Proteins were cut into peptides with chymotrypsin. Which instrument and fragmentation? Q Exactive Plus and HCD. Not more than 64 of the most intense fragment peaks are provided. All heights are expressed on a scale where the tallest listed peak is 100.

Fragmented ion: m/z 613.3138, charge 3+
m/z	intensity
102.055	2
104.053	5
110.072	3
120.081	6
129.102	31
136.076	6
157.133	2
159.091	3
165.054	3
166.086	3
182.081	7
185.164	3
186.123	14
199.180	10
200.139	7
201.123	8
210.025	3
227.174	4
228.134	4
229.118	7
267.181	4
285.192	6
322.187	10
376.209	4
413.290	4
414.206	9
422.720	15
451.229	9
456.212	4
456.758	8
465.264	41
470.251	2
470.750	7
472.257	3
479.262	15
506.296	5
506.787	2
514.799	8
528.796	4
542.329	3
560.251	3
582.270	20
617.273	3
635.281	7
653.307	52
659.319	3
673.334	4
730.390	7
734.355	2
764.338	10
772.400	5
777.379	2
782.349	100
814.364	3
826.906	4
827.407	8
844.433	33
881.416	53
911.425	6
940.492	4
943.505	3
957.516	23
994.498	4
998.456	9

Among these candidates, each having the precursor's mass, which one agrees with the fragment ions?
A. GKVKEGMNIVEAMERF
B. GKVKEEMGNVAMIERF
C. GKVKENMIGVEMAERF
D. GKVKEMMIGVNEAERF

Answer: A (GKVKEGMNIVEAMERF). The matched b and y ions number 20 for A, 9 for B, 15 for C and 9 for D.

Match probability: 0.99
Explained peaks:
166.086: y1
322.187: y2
451.229: y3
582.270: y4
653.307: y5
782.349: y6
881.416: y7
994.498: y8
777.379: y13++
826.906: y14++
186.123: b2
285.192: b3
413.290: b4
542.329: b5
730.390: b7
844.433: b8
422.720: b8++
957.516: b9
479.262: b9++
528.796: b10++
764.338: y6-H2O
267.181: b3-H2O
827.407: b8-NH3
414.206: b8-NH3++
940.492: b9-NH3
470.251: b9-H2O++
470.750: b9-NH3++
200.139: internal NI-CO
201.123: internal VE-CO
228.134: internal NI
229.118: internal VE
102.055: Imm-E
104.053: Imm-M
120.081: Imm-F